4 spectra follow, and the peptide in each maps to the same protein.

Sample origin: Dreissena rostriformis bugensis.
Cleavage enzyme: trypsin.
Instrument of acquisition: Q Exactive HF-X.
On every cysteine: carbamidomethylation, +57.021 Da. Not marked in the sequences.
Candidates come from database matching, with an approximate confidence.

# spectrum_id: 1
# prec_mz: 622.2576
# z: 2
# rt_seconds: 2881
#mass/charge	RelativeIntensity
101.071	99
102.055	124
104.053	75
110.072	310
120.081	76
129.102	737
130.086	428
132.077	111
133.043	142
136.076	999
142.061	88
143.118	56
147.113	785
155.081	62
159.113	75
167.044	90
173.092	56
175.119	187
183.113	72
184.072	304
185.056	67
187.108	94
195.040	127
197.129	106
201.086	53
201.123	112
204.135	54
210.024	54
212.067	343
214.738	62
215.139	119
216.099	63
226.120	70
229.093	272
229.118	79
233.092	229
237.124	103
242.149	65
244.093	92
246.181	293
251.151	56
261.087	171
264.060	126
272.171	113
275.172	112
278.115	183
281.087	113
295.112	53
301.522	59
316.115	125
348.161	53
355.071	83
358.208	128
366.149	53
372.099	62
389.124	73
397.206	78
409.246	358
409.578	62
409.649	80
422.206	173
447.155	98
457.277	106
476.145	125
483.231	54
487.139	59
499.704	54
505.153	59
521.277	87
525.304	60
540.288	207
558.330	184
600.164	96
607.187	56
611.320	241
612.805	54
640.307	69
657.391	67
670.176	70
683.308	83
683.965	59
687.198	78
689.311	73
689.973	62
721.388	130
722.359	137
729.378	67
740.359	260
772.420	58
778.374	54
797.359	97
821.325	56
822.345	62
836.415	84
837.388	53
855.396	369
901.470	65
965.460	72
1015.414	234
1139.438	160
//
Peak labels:
y1 +K 147.11
y2 +V 246.18
y3 +Y 409.25
y4 +M 540.29
y5 +A 611.32
y6 +E 740.36
y7 +D 855.40
y8 +C 1015.41
b2 +NN 229.09
b3 +C 389.12
y1-H2O 129.10
y1-NH3 130.09
y6-H2O 722.36
y7-H2O 837.39
y8-NH3^2 499.70
b2-NH3 212.07
b3-NH3 372.10
b6-NH3 687.20
internal DEA 316.12
internal AMY 366.15
internal DEAM 447.16
internal CDEA 476.15
imm(E) 102.06
imm(M) 104.05
imm(C(cam)) 133.04
imm(Y) 136.08
Putative peptide: NNCDEAMYVK
Match confidence: firm

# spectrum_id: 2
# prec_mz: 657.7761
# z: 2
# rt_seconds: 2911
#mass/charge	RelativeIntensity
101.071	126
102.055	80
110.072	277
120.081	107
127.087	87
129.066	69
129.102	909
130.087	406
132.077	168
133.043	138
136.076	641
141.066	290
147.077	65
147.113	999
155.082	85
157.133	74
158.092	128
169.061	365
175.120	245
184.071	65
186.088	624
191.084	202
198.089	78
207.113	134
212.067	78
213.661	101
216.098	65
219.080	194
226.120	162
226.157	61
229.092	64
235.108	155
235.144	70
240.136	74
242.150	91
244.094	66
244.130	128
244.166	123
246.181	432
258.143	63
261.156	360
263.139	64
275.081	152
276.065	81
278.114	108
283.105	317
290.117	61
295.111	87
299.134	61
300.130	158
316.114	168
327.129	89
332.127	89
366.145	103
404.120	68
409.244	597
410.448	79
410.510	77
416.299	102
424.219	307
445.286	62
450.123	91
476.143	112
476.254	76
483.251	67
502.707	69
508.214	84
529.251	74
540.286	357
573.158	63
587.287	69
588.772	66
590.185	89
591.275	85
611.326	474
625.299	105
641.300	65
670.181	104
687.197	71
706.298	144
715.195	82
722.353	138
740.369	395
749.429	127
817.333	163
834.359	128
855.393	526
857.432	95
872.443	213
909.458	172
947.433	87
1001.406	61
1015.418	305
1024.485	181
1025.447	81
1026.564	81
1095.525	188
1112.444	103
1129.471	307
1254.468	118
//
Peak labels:
y1 +K 147.11
y2 +V 246.18
y3 +Y 409.24
y4 +M 540.29
y5 +A 611.33
y6 +E 740.37
y7 +D 855.39
y8 +C 1015.42
y8^2 508.21
y9 +N 1129.47
b2 +AN 186.09
b3 +N 300.13
y1-H2O 129.10
y1-NH3 130.09
y6-H2O 722.35
y9-NH3 1112.44
b2-NH3 169.06
b3-NH3 283.11
b6-NH3 687.20
a2 158.09
internal NN 229.09
internal YV-CO 235.14
internal YV 263.14
internal NC 275.08
internal CD 276.07
internal MY 295.11
internal DEA 316.11
internal EAM 332.13
internal CDEA 476.14
imm(E) 102.06
imm(C(cam)) 133.04
imm(Y) 136.08
Putative peptide: ANNCDEAMYVK
Match confidence: firm

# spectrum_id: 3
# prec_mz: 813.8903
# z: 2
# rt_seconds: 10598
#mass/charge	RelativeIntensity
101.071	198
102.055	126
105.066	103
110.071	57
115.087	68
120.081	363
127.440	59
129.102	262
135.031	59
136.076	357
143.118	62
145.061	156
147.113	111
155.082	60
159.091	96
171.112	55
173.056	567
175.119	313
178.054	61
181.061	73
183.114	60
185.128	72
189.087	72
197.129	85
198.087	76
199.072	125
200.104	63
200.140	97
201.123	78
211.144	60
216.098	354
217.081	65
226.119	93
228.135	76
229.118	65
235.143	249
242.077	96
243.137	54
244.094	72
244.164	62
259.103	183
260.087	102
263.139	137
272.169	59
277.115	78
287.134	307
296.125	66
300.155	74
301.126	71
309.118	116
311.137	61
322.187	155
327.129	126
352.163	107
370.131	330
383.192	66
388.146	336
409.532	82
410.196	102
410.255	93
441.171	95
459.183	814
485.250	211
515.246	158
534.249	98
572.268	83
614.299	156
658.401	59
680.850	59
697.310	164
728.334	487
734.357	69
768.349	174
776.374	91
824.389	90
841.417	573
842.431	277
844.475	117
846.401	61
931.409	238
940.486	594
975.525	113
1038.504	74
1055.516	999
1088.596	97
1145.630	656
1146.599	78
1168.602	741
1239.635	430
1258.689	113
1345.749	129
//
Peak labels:
y1 +R 175.12
y2 +F 322.19
y3 +Y 485.25
y4 +E 614.30
y5 +N 728.33
y6 +L 841.42
y7 +V 940.49
y8 +D 1055.52
y9 +L 1168.60
y10 +A 1239.64
b1 +[Carbamyl]-E 173.06
b2 +S 260.09
b3 +Q 388.15
b4 +A 459.18
b5 +L 572.27
y6-NH3 824.39
b2-H2O 242.08
b3-H2O 370.13
b4-H2O 441.17
b7-H2O 768.35
a1 145.06
internal AL 185.13
internal SQ-H2O 198.09
internal QA 200.10
internal LN-CO 200.14
internal LD-CO 201.12
internal SQ 216.10
internal LN 228.14
internal LD 229.12
internal NE 244.09
internal SQA 287.13
internal ALD 300.16
internal YF 311.14
imm(Q) 101.07
imm(E) 102.06
imm(F) 120.08
imm(Y) 136.08
Putative peptide: [Carbamyl]-ESQALDVLNEYFR
Match confidence: good

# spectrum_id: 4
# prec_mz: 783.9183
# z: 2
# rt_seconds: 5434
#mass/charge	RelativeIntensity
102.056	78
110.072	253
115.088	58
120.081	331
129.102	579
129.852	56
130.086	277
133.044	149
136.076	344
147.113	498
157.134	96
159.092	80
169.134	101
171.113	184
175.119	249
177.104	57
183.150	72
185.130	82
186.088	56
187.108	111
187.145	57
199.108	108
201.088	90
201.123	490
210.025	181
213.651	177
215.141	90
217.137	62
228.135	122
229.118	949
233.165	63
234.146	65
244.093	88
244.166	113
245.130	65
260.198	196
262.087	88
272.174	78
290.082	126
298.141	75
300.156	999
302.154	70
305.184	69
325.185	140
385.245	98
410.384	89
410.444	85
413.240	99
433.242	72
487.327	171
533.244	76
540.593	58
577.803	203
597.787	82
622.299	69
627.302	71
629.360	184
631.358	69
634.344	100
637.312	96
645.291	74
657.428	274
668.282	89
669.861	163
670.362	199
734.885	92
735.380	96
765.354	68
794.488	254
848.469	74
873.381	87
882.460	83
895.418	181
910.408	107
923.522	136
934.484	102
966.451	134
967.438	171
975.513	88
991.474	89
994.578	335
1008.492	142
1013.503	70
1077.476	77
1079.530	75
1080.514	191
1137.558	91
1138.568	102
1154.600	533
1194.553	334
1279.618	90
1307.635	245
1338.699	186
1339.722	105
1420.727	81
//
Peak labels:
y1 +K 147.11
y2 +I 260.20
y4 +NL 487.33
y6 +GI 657.43
y7 +H 794.49
y8 +E 923.52
y9 +A 994.58
y10 +C 1154.60
y10^2 577.80
y11^2 +L 634.34
y12^2 +A 669.86
b2 +VE 229.12
b3 +A 300.16
b4 +L 413.24
b8 910.41
b9 +G 967.44
b10 +I 1080.51
b11 +N 1194.55
b11^2 597.79
b12 +L 1307.64
b13 +I 1420.73
y1-H2O 129.10
y1-NH3 130.09
y10-NH3 1137.56
a2 201.12
a4 385.25
internal AL-CO 157.13
internal GI 171.11
internal AL 185.13
internal EA 201.09
internal IN 228.14
imm(E) 102.06
imm(H) 110.07
imm(C(cam)) 133.04
y12^2+i 670.36
y10-NH3+i 1138.57
Putative peptide: VEALCAEHGINLIK
Match confidence: firm

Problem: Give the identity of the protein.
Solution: 40S ribosomal protein S12 (DPMN_089879, A0A9D4KXU1, Dreissena polymorpha).

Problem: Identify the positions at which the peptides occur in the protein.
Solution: ANNCDEAMYVK (64-74), NNCDEAMYVK (65-74), VEALCAEHGINLIK (76-89), ESQALDVLNEYFR (128-140).

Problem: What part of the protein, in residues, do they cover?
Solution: Coverage: 38 of 143 residues, 27%.